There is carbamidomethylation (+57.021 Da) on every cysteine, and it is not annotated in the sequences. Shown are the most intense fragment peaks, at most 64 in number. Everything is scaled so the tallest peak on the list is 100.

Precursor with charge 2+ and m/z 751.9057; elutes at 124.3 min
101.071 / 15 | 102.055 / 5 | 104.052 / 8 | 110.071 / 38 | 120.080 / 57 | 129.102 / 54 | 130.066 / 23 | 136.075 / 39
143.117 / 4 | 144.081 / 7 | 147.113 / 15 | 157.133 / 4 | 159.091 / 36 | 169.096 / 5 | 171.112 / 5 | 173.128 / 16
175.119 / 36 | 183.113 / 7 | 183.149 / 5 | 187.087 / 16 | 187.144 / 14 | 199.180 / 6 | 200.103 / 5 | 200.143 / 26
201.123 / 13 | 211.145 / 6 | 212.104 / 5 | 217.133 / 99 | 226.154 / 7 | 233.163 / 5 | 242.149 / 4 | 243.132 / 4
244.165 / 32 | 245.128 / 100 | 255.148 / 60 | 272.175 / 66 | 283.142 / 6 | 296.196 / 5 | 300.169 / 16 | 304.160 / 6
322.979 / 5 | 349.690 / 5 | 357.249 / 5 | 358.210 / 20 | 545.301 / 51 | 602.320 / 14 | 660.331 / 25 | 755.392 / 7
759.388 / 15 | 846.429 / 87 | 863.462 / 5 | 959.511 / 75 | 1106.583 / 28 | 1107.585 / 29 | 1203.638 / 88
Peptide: WLPFLSVDQLER
Chance of being right: 99%
Close rivals: none
PTMs: none; Theoretical neutral mass: 1501.7929 Da; Precursor mass error: +2.6 ppm; Bond coverage: 9 of 11; Protein match: C-C chemokine receptor type 1 (Ccr1, P51675); Position in protein: 327-338; Residues whose order the peaks leave open: W1-L2, Q9-L10
Ions assigned:
  101.071 Q immonium
  102.055 E immonium
  120.080 F immonium
  159.091 W immonium
  173.128 int(LS-CO)
  175.119 y1
  183.113 int(LS-H2O)
  183.149 int(LP-CO)
  201.123 int(LS)
  211.145 int(LP)
  217.133 int(PF-CO)
  242.149 int(QL)
  243.132 int(LE)
  245.128 int(PF)
  272.175 a2
  300.169 b2
  304.160 y2
  358.210 int(LPF)
  545.301 y4
  602.320 y10++
  660.331 y5
  759.388 y6
  846.429 y7
  959.511 y8
  1106.583 y9
  1107.585 y9 isotope
  1203.638 y10

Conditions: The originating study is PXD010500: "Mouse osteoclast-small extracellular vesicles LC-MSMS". Taxonomy: Mus musculus. Conditions of this sample: strain: RAW264.7; material: small extracellular vesicles from maturing osteoclasts; treatment: RANKL 100 ng/mL and M-CSF 10 ng/mL; medium: alpha-MEM with 10% FBS; extract: 100,000 g pellet, tryptic digest. The peptides come from proteins digested with trypsin. Note that the instrument was Q Exactive.